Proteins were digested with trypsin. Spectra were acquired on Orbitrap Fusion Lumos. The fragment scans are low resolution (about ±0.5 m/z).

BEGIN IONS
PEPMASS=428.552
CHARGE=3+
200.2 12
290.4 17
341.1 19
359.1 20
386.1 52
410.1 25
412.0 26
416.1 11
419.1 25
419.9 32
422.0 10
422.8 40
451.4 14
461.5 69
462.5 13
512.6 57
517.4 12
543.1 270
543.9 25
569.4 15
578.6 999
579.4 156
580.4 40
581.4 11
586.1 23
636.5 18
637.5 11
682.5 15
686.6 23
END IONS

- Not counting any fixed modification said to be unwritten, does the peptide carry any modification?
  No, none to report.

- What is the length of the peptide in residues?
  Its length is 11 residues.

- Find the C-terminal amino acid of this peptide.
  Lysine, written K.

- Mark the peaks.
  412.0 [y6²⁺] | 461.5 [y7²⁺] | 543.1 [y8²⁺] | 578.6 [y9²⁺] | 386.1 [y9³⁺] | 422.8 [precursor-H2O³⁺]

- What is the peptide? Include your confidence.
  1) GAAYVYEHFVK, probability 0.99

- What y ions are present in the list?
  y6, y7, y8 and y9.